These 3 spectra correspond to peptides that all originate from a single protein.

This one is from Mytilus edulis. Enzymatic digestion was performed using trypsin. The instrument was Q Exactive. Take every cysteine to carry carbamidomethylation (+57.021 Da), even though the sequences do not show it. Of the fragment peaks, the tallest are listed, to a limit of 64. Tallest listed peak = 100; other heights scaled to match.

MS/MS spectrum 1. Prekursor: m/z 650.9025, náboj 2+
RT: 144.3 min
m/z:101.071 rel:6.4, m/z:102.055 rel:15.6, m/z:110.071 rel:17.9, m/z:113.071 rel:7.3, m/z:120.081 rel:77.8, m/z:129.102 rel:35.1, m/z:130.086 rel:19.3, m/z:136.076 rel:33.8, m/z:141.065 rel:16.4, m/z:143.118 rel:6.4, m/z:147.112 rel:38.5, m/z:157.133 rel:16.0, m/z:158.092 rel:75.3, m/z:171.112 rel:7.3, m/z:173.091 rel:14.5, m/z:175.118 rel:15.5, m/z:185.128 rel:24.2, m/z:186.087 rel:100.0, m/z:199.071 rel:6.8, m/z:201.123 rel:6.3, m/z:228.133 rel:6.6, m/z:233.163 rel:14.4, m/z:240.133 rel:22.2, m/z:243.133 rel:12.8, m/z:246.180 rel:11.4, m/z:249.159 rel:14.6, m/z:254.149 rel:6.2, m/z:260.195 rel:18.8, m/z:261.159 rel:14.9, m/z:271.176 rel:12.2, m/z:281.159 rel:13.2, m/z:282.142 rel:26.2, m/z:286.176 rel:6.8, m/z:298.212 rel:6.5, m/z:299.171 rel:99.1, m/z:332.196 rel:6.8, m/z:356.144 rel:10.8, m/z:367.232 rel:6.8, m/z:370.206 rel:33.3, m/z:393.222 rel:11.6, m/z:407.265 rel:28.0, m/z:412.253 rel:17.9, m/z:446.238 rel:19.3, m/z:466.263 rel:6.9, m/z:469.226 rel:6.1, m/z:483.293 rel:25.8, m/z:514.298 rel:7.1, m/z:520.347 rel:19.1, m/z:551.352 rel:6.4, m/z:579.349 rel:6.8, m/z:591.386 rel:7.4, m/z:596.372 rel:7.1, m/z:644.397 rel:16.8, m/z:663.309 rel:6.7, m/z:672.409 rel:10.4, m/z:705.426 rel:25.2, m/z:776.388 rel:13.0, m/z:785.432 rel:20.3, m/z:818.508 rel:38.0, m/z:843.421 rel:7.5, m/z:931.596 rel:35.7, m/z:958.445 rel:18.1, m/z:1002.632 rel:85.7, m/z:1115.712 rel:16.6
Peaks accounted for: 147.112 y1 +K, 260.195 y2 +I, 407.265 y3 +F, 520.347 y4 +L, 591.386 y5 +A, 705.426 y6 +N, 818.508 y7 +L, 931.596 y8 +L, 1002.632 y9 +A, 1115.712 y10 +I, 186.087 b2 +NA, 299.171 b3 +I, 370.206 b4 +A, 483.293 b5 +L, 596.372 b6 +L, 129.102 y1-H2O, 130.086 y1-NH3, 281.159 b3-H2O, 282.142 b3-NH3, 466.263 b5-NH3, 579.349 b6-NH3, 158.092 a2, 271.176 a3, 157.133 int AI-CO, 185.128 int AI, 228.133 int LN, 233.163 int LF-CO, 261.159 int LF, 298.212 int IAL, 332.196 int ALF, 412.253 int ALLN, 446.238 int NALF, 120.081 imm(F)
Ranked matches:
1) NAIALLNALFIK (99%)

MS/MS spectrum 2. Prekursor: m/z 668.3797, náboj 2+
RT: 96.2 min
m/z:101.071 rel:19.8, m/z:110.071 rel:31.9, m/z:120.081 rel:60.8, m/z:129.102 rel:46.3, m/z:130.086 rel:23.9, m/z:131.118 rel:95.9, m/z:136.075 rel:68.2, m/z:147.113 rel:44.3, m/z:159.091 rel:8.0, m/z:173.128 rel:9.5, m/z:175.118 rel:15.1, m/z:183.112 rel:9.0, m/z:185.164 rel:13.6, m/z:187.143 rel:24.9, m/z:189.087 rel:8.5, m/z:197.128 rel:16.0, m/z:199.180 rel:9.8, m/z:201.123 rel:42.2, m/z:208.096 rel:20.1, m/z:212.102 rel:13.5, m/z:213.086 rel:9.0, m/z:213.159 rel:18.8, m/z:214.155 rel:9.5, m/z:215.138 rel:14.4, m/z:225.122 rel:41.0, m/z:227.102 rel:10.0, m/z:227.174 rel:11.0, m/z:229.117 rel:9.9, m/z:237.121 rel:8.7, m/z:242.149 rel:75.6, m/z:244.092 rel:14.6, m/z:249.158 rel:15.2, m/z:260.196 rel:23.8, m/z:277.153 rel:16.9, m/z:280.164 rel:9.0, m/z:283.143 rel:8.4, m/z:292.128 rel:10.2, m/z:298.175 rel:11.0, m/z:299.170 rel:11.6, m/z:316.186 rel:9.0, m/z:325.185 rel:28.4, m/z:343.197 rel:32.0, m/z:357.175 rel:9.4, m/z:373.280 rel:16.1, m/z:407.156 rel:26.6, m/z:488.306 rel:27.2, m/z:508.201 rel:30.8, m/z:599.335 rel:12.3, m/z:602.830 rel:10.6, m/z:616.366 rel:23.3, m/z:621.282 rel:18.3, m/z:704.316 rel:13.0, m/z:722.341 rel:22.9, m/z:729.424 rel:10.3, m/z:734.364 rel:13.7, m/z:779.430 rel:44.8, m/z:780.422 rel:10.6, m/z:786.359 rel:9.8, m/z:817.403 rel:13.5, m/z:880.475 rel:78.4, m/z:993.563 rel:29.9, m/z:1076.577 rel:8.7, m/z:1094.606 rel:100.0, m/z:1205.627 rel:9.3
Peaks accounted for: 147.113 y1 +K, 260.196 y2 +L, 373.280 y3 +I, 488.306 y4 +D, 616.366 y5 +Q, 779.430 y6 +Y, 880.475 y7 +T, 993.563 y8 +L, 1094.606 y9 +T, 242.149 b2 +LQ, 343.197 b3 +T, 129.102 y1-H2O, 130.086 y1-NH3, 599.335 y5-NH3, 602.830 y10-H2O²⁺, 225.122 b2-NH3, 325.185 b3-H2O, 214.155 a2, 187.143 int TL-CO, 197.128 int TL-H2O, 199.180 int IL-CO, 201.123 int DI-CO, 215.138 int TL, 227.174 int IL, 229.117 int DI, 244.092 int QD, 292.128 int YQ, 298.175 int TLT-H2O, 316.186 int TLT, 357.175 int QDI, 407.156 int YQD, 508.201 int TYQD, 101.071 imm(Q), 136.075 imm(Y)
Ranked matches:
1) LQTLTYQDILK (99%)

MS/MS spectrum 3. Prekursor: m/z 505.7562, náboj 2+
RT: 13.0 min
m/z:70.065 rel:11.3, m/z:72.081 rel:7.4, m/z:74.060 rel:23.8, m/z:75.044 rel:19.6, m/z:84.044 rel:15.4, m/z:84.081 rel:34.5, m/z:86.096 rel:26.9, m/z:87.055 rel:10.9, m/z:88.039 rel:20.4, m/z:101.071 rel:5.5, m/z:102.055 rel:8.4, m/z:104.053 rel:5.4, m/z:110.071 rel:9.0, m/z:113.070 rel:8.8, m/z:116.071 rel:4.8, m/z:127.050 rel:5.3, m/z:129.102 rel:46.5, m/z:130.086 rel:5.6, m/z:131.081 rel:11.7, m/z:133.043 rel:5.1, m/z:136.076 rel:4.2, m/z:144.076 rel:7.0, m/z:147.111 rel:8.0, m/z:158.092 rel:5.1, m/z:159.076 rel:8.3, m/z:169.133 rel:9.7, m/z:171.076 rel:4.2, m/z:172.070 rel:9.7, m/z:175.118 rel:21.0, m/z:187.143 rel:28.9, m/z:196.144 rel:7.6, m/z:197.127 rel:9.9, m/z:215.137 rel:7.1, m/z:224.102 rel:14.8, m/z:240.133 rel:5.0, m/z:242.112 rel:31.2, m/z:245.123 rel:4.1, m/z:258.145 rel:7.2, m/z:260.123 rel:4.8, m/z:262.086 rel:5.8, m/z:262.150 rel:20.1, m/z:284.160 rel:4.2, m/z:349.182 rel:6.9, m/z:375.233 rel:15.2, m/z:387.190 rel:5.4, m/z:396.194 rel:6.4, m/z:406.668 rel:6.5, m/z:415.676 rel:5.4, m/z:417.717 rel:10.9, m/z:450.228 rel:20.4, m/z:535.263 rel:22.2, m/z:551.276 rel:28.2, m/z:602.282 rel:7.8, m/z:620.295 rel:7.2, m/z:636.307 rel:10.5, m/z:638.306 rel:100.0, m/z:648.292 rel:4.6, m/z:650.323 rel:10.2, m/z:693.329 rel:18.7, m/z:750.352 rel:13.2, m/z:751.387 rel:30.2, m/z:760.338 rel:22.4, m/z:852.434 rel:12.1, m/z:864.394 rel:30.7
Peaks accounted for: 175.118 y1 +R, 262.150 y2 +S, 349.182 y3 +S, 450.228 y4 +T, 551.276 y5 +T, 638.306 y6 +S, 751.387 y7 +L, 852.434 y8 +T, 159.076 b2 +AS, 260.123 b3 +T, 158.092 y1-NH3, 245.123 y2-NH3, 620.295 y6-H2O, 417.717 y8-H2O²⁺, 242.112 b3-H2O, 131.081 a2, 74.060 imm(T), 86.096 imm(L/I)
Ranked matches:
1) ASTLSTTSSR (90%)

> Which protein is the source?
ELMO1 (MEDL_18396, A0A8S3R6S7).

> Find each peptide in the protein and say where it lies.
ASTLSTTSSR (19-28), NAIALLNALFIK (265-276), LQTLTYQDILK (484-494).

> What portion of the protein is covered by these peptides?
In residues: 33 of 705, or 5%.